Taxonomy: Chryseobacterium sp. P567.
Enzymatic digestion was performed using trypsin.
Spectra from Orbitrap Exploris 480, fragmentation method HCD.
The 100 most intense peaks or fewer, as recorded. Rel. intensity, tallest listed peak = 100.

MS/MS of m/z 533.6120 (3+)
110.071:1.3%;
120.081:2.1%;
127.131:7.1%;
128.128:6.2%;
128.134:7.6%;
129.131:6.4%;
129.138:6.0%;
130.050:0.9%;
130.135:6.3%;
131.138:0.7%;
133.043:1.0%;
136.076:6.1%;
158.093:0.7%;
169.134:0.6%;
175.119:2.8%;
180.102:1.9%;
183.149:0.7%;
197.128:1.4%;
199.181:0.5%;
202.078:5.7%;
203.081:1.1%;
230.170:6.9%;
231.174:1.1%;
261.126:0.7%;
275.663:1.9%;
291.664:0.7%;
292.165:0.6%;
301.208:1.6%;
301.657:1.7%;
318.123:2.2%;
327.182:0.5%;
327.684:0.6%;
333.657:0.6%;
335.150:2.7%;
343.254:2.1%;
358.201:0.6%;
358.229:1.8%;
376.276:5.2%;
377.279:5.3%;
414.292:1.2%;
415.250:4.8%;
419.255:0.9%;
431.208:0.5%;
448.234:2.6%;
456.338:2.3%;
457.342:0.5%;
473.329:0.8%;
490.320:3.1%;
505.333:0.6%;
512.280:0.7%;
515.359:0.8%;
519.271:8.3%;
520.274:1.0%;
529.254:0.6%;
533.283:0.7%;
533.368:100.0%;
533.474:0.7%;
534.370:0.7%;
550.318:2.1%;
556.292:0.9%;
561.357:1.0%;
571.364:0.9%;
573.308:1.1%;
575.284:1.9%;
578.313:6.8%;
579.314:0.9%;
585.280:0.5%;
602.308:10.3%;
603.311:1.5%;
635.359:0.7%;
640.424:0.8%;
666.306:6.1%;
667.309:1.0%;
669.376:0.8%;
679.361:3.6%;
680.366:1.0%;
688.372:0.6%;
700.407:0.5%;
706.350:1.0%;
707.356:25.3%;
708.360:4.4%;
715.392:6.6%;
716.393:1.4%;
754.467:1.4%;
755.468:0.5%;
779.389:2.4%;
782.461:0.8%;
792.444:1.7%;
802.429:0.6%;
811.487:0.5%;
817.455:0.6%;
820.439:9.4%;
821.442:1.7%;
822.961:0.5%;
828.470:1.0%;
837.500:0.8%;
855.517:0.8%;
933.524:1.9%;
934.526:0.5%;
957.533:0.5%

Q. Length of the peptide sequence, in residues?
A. Length: 11 residues.

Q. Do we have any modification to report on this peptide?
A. Yes. To report: a TMT 6/10/11-plex tag on the N-terminus, oxidation on M7 and carbamidomethylation on C10.

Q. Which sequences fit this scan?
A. [+229.1629]-QGYEILM[+15.9949]ALC[+57.0215]R
Conf.: 99%

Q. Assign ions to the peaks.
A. 707.356 (b4); 602.308 (y5-CH4SO); 820.439 (b5); 519.271 (y4); 128.134 (tag reporter); 127.131 (tag reporter); 230.170 (cleaved tag); 578.313 (b3); 715.392 (y6-CH4SO); 129.131 (tag reporter); 130.135 (tag reporter); 128.128 (tag reporter); 666.306 (y5); 136.076 (immonium Y); 129.138 (tag reporter); 415.250 (b2); 708.360 (b4 isotope); 679.361 (a4); 175.119 (y1); 335.150 (y2); 448.234 (y3); 779.389 (y6); 318.123 (y2-NH3); 550.318 (a3); 933.524 (b6); 358.229 (b1); 301.657 (y5-CH4SO^2+); 821.442 (b5 isotope); 792.444 (a5); 603.311 (y5-CH4SO isotope); 716.393 (y6-CH4SO isotope); 231.174 (cleaved tag isotope); 667.309 (y5 isotope); 133.043 (immonium C(cam)); 828.470 (y7-CH4SO); 520.274 (y4 isotope); 680.366 (a4 isotope); 579.314 (b3 isotope); 158.093 (y1-NH3); 512.280 (precursor-CH4SO^3+); 131.138 (tag reporter); 261.126 (int(LM[+15.9949])); 333.657 (y5^2+); 802.429 (b5-H2O); 934.526 (b6 isotope); 431.208 (y3-NH3)

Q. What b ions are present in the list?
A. b1, b2, b3, b4, b5 and b6.

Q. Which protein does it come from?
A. 1,2-phenylacetyl-CoA epoxidase subunit A (EG352_17950, A0AAD0Z243, Chryseobacterium indologenes), residues 165 to 175; number of other genes with the same peptide: 4.

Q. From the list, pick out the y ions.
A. y1, y2, y3, y4, y5 and y6.